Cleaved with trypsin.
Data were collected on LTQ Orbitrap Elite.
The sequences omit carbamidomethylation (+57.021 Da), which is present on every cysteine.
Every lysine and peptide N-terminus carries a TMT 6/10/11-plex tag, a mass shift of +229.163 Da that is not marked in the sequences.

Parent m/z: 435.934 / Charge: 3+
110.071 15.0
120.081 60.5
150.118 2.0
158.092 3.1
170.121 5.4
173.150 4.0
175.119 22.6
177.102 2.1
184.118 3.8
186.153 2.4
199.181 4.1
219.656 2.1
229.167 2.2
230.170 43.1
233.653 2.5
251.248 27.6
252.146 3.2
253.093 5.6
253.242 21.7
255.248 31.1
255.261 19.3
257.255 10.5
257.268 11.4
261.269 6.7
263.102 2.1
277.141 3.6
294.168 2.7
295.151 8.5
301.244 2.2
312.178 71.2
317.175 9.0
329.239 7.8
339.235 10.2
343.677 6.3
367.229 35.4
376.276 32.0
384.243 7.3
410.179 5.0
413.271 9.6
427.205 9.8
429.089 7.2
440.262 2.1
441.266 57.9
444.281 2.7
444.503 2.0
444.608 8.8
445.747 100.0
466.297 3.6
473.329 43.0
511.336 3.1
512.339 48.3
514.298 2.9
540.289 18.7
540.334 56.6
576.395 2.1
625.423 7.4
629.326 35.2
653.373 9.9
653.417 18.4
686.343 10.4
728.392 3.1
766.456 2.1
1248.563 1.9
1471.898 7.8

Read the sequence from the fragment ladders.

The precursor has m/z 435.934 and charge 3+, which gives a neutral mass of 1304.780 Da.

y-ion ladder, read starting at the C-terminus, from H2O plus a proton (19.018):
y1 175.119: +156.101 = R
y2 312.178: +137.059 = H
y3 427.205: +115.027 = D
y4 540.289: +113.084 = L/I
y5 653.373: +113.084 = L/I
y6 766.456: +113.083 = L/I
Intact peptide (MH+) less the final y ion: 539.33 = a gap (residues unknown)

b ions in order from the N-terminus, measured from a proton (1.007):
b2 384.243: +383.236 = a gap, perhaps G + P, after taking off the terminal +229.16
b3 441.266: +57.023 = G
b4 540.334: +99.068 = V
b5 653.417: +113.083 = L/I

Combined: {383.236}GVLLLDHR. These steps give only the mass of each gap. L = Leu or Ile.

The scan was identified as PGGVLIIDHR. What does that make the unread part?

383.236: (tmt)-PG, 383.237 by calculation
Its calculated mass is 1304.777 Da, and the precursor gives 1304.780.

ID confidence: almost certain, 99%
Annotation:
175.119 y1
312.178 y2
427.205 y3
540.289 y4
653.373 y5
766.456 y6
384.243 b2
441.266 b3
540.334 b4
653.417 b5
158.092 y1-NH3
294.168 y2-H2O
295.151 y2-NH3
410.179 y3-NH3
413.271 a3
512.339 a4
625.423 a5
110.071 imm(H)
230.170 whole tag